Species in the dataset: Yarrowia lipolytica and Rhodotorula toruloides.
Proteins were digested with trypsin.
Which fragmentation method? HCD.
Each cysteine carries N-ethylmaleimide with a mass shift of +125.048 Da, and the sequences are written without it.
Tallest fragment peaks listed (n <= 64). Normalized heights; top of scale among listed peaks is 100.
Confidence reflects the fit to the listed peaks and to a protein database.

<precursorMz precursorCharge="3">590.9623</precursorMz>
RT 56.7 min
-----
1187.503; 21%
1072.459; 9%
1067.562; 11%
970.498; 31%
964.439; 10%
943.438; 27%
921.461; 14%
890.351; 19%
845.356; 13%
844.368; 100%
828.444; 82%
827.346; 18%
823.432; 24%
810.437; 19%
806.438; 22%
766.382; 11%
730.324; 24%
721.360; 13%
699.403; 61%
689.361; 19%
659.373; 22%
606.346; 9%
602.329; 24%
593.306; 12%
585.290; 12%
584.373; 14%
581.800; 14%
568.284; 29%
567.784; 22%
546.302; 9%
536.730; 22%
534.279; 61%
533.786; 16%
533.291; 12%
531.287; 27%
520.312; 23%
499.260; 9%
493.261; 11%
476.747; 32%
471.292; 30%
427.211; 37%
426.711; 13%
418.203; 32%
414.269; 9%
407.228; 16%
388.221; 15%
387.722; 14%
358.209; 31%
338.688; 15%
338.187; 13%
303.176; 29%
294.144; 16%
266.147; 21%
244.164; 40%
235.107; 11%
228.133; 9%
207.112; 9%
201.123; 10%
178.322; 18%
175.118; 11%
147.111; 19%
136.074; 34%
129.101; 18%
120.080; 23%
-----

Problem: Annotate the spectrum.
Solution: 147.11 [y(1) +K] | 244.16 [y(2) +P] | 358.21 [y(3) +N] | 471.29 [y(4) +I] | 584.37 [y(5) +L] | 699.40 [y(6) +D] | 828.44 [y(7) +E] | 730.32 [b(6)] | 844.37 [b(7) +N] | 943.44 [b(8) +V] | 1187.50 [b(10) +ED] | 129.10 [y(1)-H2O] | 810.44 [y(7)-H2O] | 827.35 [b(7)-NH3] | 585.29 [precursor-NH3(3+)]

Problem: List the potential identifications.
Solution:
* KLEEDDNVEDLINPK (0.99)
Another precursor seems to contribute: LHDQVQQDFGGLDGLK, 3+, precursor 590.63. Ions: 593.31 [b(5)] | 659.37 [y(7)] | 721.36 [b(6)] | 806.44 [y(8)] | 921.46 [y(9)]